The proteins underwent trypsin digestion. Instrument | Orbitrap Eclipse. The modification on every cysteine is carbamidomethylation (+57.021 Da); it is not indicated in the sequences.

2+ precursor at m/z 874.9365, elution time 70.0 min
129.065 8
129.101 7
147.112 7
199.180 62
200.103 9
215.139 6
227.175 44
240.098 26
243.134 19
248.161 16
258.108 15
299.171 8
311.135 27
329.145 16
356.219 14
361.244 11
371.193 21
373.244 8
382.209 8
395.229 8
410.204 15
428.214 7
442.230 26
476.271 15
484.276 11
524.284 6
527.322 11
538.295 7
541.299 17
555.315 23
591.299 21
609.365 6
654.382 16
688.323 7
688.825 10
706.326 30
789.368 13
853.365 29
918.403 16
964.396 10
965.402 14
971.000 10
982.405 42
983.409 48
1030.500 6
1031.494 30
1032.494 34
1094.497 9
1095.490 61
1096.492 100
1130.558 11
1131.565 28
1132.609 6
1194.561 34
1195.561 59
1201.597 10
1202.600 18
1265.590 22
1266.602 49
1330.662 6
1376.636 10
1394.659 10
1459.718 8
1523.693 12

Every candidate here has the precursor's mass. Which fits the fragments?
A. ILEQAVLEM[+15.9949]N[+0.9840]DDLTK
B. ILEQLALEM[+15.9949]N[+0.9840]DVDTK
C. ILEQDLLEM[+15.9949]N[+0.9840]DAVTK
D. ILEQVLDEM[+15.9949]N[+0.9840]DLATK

The answer is A, ILEQAVLEM[+15.9949]N[+0.9840]DDLTK. For the b and y ions, the match counts are 16 for A, 6 for B, 6 for C and 6 for D.

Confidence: 99%
Interpreted peaks: 129.101 y1-18, 147.112 y1, 199.180 a2, 227.175 b2, 248.161 y2, 299.171 int. QAV, 311.135 int. EQA-18, 329.145 int. EQA, 356.219 b3, 361.244 y3, 371.193 int. LEQ, 428.214 int. EQAV, 442.230 int. LEQA, 476.271 y4, 484.276 b4, 527.322 a5, 555.315 b5, 591.299 y5, 654.382 b6, 706.326 y6, 789.368 y7-64, 853.365 y7, 918.403 y8-64, 964.396 y8-18, 982.405 y8, 983.409 y8 13C, 1031.494 y9-64, 1032.494 y9-64 13C, 1095.490 y9, 1130.558 y10-64, 1194.561 y10, 1201.597 y11-64, 1265.590 y11, 1376.636 y12-17